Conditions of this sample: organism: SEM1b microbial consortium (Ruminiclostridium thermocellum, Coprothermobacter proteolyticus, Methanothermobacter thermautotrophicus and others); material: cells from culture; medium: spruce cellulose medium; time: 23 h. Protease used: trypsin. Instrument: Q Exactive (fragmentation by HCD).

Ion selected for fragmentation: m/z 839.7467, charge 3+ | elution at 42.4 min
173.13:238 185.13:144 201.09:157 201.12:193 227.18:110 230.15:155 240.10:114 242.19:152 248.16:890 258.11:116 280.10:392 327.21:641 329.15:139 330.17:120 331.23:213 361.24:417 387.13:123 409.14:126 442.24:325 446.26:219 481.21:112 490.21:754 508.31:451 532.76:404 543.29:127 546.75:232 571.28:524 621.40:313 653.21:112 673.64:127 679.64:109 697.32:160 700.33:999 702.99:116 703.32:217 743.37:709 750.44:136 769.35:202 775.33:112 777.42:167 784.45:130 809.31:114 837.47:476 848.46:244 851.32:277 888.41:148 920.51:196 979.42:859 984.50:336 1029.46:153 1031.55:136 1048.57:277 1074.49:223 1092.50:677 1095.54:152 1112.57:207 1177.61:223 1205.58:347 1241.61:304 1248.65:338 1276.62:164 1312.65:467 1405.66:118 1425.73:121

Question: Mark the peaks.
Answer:
185.13 int(LA)
201.09 int(AE)
227.18 int(LL)
230.15 y2-18
240.10 int(EQ-18)
242.19 int(KL)
248.16 y2
258.11 int(EQ)
280.10 int(C(+47.98)K)
327.21 b3
329.15 int(AEQ)
330.17 int(SEL)
361.24 y3
409.14 int(EC(+47.98)K)
442.24 b4
481.21 b8-18^2
490.21 b8^2
508.31 y4
543.29 a5
546.75 b9^2
571.28 b5
621.40 y5
700.33 b6
750.44 y6
837.47 y7
851.32 b7
920.51 y8-64
979.42 b8
984.50 y8
1048.57 y9-64
1074.49 b9-18
1092.50 b9
1095.54 y9-17
1112.57 y9
1177.61 y10-64
1205.58 b10
1241.61 y10
1248.65 y11-64
1276.62 b11
1312.65 y11
1405.66 b12
1425.73 y12

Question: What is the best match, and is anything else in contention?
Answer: GLRDEEC(+47.98)KLLAEQM(+15.99)SELFITK
Reliability: 90%
Competing matches: none found

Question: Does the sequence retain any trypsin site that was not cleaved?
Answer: 2: after R3 and K8.

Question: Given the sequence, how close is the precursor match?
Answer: Compared with the calculated m/z (839.7452), the error amounts to +1.8 ppm.

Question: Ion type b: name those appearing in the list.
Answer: b3, b4, b5, b6, b7, b8, b9, b10, b11 and b12.

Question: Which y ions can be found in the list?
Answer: y2, y3, y4, y5, y6, y7, y8, y9, y10, y11 and y12.